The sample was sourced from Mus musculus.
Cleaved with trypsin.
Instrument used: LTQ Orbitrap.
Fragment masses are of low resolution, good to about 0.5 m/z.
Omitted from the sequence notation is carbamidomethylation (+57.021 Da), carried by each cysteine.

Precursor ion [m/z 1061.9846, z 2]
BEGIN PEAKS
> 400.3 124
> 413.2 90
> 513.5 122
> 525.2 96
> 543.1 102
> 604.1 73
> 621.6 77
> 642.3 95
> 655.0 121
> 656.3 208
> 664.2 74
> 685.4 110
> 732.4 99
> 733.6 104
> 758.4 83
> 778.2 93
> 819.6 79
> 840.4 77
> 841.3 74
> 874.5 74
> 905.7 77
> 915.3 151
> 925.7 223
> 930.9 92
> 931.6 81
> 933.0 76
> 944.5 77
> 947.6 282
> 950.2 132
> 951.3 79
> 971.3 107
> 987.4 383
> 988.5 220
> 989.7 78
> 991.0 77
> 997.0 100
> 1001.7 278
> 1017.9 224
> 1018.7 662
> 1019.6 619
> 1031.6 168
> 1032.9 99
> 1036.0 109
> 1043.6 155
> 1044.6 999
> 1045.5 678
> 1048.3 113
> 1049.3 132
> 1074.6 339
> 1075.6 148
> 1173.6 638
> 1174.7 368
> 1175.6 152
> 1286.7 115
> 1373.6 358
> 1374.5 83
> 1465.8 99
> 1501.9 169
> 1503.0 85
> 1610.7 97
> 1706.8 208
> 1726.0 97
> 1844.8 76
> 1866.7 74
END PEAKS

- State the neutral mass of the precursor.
  From (m/z − 1.00728) × 2 we get 2121.955 Da.

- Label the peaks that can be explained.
  y(10) (1173.6) | y(8) (987.4) | y(10) iso1 (1174.7) | y(12) (1373.6) | y(9) (1074.6) | y(17)^2+ (925.7) | y(8) iso1 (988.5) | b(16)-NH3 (1706.8) | y(13) (1501.9) | b(10)-H2O (1031.6) | y(9) iso1 (1075.6) | b(10) (1049.3) | y(3) (400.3) | y(4) (513.5) | y(11) (1286.7) | b(7)-H2O (732.4) | b(15) (1610.7) | y(5) (642.3) | y(13) iso1 (1503.0) | y(12) iso1 (1374.5) | b(17)-NH3 (1866.7) | b(6)-H2O (604.1)

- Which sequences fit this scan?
  LCGSGFQSIVSGCQEICSK(+6.02) 0.99

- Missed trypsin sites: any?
  None.

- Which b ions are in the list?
  b10 and b15.

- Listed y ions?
  y3, y4, y5, y8, y9, y10, y11, y12, y13 and y17.